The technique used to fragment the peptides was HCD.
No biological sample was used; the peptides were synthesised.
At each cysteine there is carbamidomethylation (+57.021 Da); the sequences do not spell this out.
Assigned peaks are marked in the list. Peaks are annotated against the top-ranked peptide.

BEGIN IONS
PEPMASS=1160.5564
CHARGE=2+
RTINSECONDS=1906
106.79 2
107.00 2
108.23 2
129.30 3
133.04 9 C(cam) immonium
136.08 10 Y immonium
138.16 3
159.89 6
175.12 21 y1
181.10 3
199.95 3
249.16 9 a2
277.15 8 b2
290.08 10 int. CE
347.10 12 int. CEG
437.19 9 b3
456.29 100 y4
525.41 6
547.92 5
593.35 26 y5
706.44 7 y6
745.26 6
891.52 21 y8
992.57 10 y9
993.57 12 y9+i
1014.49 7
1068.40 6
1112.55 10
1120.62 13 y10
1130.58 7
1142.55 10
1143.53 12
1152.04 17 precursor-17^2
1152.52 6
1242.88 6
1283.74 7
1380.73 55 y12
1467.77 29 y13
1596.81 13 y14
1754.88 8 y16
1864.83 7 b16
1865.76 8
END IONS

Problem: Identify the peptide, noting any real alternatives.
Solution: YLCEGTESPYQTGQLHPAIR
Assignment confidence: 99%
Runners-up: nothing close

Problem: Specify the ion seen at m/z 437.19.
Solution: The peak at m/z 437.19 belongs to b3, i.e. the first 3 residues (YLC), charge 1+.